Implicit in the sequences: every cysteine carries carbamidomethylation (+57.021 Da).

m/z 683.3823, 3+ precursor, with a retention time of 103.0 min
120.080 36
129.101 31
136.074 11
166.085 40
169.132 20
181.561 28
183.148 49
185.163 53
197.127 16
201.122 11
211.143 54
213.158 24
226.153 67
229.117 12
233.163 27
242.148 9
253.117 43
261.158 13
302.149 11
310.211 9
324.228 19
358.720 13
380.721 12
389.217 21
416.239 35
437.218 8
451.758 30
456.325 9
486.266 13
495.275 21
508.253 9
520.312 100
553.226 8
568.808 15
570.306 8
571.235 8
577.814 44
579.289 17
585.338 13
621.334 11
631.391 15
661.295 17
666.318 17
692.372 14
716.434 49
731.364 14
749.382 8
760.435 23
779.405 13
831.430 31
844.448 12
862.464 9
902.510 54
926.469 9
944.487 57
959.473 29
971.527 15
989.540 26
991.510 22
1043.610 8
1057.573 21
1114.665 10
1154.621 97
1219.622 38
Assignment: LFSKEGSIEIDIPVPKYL
Match confidence: 90%
Modifications: none
Chemical formula: C97H154N20O28
Calculated mass: 2047.1241 Da
Mass error: +0.5 ppm
Matched intensity: 25%
Precursor neutral mass: 2047.125 Da
Residues whose order the peaks leave open: L1-F2, S3-S7, I10-D11, P13-V14, P15-L18
Identified fragments: {"120.080": "imm. F", "136.074": "imm. Y", "233.163": "a2", "261.158": "b2", "310.211": "internal IPV", "358.720": "y6++", "389.217": "internal PKY", "520.312": "y4", "585.338": "internal PVPKY", "716.434": "y6", "731.364": "b7-H2O", "749.382": "b7", "844.448": "b8-H2O", "862.464": "b8", "991.510": "b9", "1219.622": "b11"}

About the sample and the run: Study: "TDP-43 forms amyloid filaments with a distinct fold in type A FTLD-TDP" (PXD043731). The analysed material came from Homo sapiens. Protease for the digest: chymotrypsin. Tandem mass spectra were obtained on Orbitrap Eclipse by means of HCD fragmentation.